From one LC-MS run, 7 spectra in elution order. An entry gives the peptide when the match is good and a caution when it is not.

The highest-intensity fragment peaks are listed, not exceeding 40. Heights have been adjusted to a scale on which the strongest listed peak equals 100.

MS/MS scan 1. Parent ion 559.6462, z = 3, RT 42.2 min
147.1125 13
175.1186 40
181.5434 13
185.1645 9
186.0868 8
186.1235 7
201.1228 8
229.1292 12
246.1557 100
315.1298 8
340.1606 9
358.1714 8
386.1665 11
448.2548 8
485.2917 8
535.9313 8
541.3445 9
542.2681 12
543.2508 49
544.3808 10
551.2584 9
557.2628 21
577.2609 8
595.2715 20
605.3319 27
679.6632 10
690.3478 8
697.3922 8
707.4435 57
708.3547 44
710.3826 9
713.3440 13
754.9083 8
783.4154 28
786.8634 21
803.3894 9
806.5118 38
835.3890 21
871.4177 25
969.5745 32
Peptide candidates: {"KESYSIYVYK(cam)VLK": "70%"}
Identified fragments:
147.1125 13 y1
175.1186 40 unknown
181.5434 13 unknown
185.1645 9 unknown
186.0868 8 unknown
186.1235 7 unknown
201.1228 8 unknown
229.1292 12 unknown
246.1557 100 unknown
315.1298 8 unknown
340.1606 9 unknown
358.1714 8 unknown
386.1665 11 unknown
448.2548 8 int. VYK(cam)
485.2917 8 y7 2+
535.9313 8 unknown
541.3445 9 unknown
542.2681 12 unknown
543.2508 49 unknown
544.3808 10 y4
551.2584 9 unknown
557.2628 21 unknown
577.2609 8 b5-H2O
595.2715 20 b5
605.3319 27 unknown
679.6632 10 unknown
690.3478 8 b6-H2O
697.3922 8 unknown
707.4435 57 y5
708.3547 44 b6
710.3826 9 unknown
713.3440 13 unknown
754.9083 8 unknown
783.4154 28 unknown
786.8634 21 unknown
803.3894 9 unknown
806.5118 38 y6
835.3890 21 unknown
871.4177 25 b7
969.5745 32 y7

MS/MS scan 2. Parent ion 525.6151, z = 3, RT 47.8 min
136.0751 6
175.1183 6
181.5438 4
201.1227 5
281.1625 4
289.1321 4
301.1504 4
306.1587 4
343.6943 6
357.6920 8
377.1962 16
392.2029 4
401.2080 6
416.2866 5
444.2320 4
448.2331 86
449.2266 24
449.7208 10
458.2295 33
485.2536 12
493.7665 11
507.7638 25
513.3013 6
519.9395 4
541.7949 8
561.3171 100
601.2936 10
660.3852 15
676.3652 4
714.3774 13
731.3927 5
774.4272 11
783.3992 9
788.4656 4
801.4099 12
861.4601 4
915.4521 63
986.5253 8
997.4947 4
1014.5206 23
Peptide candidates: {"K(cm)REELSNVLAAMR": "70%"}
Identified fragments:
136.0751 6 unknown
175.1183 6 y1
181.5438 4 unknown
201.1227 5 int. LS
281.1625 4 y5 2+
289.1321 4 y2-NH3
301.1504 4 b4 2+
306.1587 4 y2
343.6943 6 unknown
357.6920 8 b5 2+
377.1962 16 y3
392.2029 4 b6-H2O 2+
401.2080 6 b6 2+
416.2866 5 unknown
444.2320 4 unknown
448.2331 86 y4
449.2266 24 b7-H2O 2+
449.7208 10 b7-NH3 2+
458.2295 33 b7 2+
485.2536 12 unknown
493.7665 11 unknown
507.7638 25 b8 2+
513.3013 6 unknown
519.9395 4 parent-NH3 3+
541.7949 8 unknown
561.3171 100 y5
601.2936 10 b4
660.3852 15 y6
676.3652 4 unknown
714.3774 13 b5
731.3927 5 unknown
774.4272 11 y7
783.3992 9 b6-H2O
788.4656 4 unknown
801.4099 12 b6
861.4601 4 y8
915.4521 63 b7
986.5253 8 a8
997.4947 4 b8-NH3
1014.5206 23 b8

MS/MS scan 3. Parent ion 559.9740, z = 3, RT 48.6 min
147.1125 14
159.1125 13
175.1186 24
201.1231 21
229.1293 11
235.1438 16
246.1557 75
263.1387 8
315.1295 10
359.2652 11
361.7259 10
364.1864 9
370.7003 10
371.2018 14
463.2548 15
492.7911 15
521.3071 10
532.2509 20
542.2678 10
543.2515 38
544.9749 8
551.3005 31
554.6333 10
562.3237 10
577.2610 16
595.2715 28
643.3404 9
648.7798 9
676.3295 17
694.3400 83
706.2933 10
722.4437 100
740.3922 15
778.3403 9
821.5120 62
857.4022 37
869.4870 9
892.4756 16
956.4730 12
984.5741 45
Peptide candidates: {"KESYSVYVYK(lac)VLK": "75%"}
Identified fragments:
147.1125 14 y1
159.1125 13 unknown
175.1186 24 unknown
201.1231 21 unknown
229.1293 11 unknown
235.1438 16 int. VY-CO
246.1557 75 unknown
263.1387 8 int. VY
315.1295 10 unknown
359.2652 11 y3
361.7259 10 y5 2+
364.1864 9 int. YK(lac)
370.7003 10 unknown
371.2018 14 unknown
463.2548 15 int. VYK(lac)
492.7911 15 y7 2+
521.3071 10 unknown
532.2509 20 unknown
542.2678 10 unknown
543.2515 38 unknown
544.9749 8 unknown
551.3005 31 unknown
554.6333 10 unknown
562.3237 10 int. VYK(lac)V
577.2610 16 b5-H2O
595.2715 28 b5
643.3404 9 unknown
648.7798 9 unknown
676.3295 17 b6-H2O
694.3400 83 b6
706.2933 10 unknown
722.4437 100 y5
740.3922 15 unknown
778.3403 9 unknown
821.5120 62 y6
857.4022 37 b7
869.4870 9 unknown
892.4756 16 unknown
956.4730 12 b8
984.5741 45 y7

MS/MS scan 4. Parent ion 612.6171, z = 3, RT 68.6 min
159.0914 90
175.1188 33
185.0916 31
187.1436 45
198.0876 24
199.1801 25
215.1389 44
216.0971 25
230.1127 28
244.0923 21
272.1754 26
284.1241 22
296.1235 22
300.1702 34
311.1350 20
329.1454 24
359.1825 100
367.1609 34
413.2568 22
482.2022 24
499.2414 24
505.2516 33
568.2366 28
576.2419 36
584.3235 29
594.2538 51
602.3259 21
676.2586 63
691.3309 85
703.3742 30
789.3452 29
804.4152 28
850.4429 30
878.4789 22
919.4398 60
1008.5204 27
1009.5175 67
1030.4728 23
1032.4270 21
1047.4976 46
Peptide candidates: {"MTDQEAIQDLWQW(ox)R": "70%"}
Identified fragments:
159.0914 90 W immonium
175.1188 33 y1
185.0916 31 unknown
187.1436 45 unknown
198.0876 24 unknown
199.1801 25 unknown
215.1389 44 unknown
216.0971 25 unknown
230.1127 28 unknown
244.0923 21 unknown
272.1754 26 unknown
284.1241 22 unknown
296.1235 22 unknown
300.1702 34 unknown
311.1350 20 int. QEA-H2O
329.1454 24 int. QEA
359.1825 100 y2-H2O
367.1609 34 unknown
413.2568 22 unknown
482.2022 24 unknown
499.2414 24 unknown
505.2516 33 y3
568.2366 28 unknown
576.2419 36 unknown
584.3235 29 unknown
594.2538 51 unknown
602.3259 21 unknown
676.2586 63 b6
691.3309 85 y4
703.3742 30 unknown
789.3452 29 b7
804.4152 28 y5
850.4429 30 unknown
878.4789 22 unknown
919.4398 60 y6
1008.5204 27 unknown
1009.5175 67 unknown
1030.4728 23 y7-NH3
1032.4270 21 b9
1047.4976 46 y7

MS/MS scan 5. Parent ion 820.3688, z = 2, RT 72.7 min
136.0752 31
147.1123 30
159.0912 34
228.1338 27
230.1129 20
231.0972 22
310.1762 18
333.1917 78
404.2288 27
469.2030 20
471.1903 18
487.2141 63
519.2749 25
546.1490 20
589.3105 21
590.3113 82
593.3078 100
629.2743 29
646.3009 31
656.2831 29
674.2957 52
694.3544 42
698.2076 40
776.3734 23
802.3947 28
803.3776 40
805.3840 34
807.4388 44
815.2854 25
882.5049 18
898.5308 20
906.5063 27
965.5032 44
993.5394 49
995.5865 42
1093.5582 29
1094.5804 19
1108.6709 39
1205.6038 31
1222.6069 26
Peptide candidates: {"C(pyrocam)ETDGTSVLTPWYK": "70%"}
Identified fragments:
136.0752 31 Y immonium
147.1123 30 y1
159.0912 34 W immonium
228.1338 27 unknown
230.1129 20 unknown
231.0972 22 unknown
310.1762 18 y2
333.1917 78 unknown
404.2288 27 unknown
469.2030 20 unknown
471.1903 18 unknown
487.2141 63 unknown
519.2749 25 unknown
546.1490 20 b5
589.3105 21 unknown
590.3113 82 unknown
593.3078 100 y4
629.2743 29 unknown
646.3009 31 unknown
656.2831 29 unknown
674.2957 52 unknown
694.3544 42 y5
698.2076 40 unknown
776.3734 23 unknown
802.3947 28 unknown
803.3776 40 unknown
805.3840 34 unknown
807.4388 44 y6
815.2854 25 b8-H2O
882.5049 18 unknown
898.5308 20 unknown
906.5063 27 y7
965.5032 44 unknown
993.5394 49 y8
995.5865 42 unknown
1093.5582 29 unknown
1094.5804 19 y9
1108.6709 39 unknown
1205.6038 31 unknown
1222.6069 26 unknown

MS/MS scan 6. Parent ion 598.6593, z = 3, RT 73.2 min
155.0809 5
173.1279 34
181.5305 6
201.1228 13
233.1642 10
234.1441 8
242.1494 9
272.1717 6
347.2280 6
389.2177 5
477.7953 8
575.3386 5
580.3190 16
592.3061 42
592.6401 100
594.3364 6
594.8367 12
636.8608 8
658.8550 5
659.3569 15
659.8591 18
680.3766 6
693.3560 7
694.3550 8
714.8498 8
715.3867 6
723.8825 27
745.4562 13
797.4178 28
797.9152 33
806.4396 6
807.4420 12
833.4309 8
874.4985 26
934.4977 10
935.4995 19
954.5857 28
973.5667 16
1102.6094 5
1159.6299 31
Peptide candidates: {"SLFSSIGEVESAK(cm)LIR": "70%"}
Identified fragments:
155.0809 5 unknown
173.1279 34 a2
181.5305 6 unknown
201.1228 13 b2
233.1642 10 unknown
234.1441 8 unknown
242.1494 9 unknown
272.1717 6 unknown
347.2280 6 unknown
389.2177 5 unknown
477.7953 8 unknown
575.3386 5 unknown
580.3190 16 y10 2+
592.3061 42 unknown
592.6401 100 unknown
594.3364 6 unknown
594.8367 12 unknown
636.8608 8 y11 2+
658.8550 5 unknown
659.3569 15 unknown
659.8591 18 unknown
680.3766 6 y12 2+
693.3560 7 unknown
694.3550 8 unknown
714.8498 8 unknown
715.3867 6 y13-NH3 2+
723.8825 27 unknown
745.4562 13 y6
797.4178 28 unknown
797.9152 33 unknown
806.4396 6 unknown
807.4420 12 unknown
833.4309 8 unknown
874.4985 26 y7
934.4977 10 unknown
935.4995 19 unknown
954.5857 28 unknown
973.5667 16 y8
1102.6094 5 y9
1159.6299 31 y10

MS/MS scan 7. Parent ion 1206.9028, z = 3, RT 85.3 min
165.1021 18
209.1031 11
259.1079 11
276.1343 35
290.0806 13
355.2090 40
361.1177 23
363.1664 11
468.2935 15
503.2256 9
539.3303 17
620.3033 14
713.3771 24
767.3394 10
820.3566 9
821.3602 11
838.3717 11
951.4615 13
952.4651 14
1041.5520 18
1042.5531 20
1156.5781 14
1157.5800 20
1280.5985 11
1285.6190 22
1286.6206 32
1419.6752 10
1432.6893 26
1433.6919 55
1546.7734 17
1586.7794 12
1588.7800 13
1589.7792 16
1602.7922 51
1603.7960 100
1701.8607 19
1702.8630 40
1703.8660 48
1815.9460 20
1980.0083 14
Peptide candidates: unassigned

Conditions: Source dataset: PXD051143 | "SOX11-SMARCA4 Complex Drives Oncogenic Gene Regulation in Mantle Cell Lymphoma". organism=Homo sapiens. Conditions of this sample: strain: JVM2; material: nuclear protein extract; genotype: BioID2-SOX11 fusion; treatment: doxycycline 0.1 ug/mL and biotin 50 uM; time: 24 h; extract: streptavidin pull-down of biotinylated proteins. Proteins were cut into peptides with trypsin. Fragmentation: HCD; instrument: Orbitrap Fusion Lumos.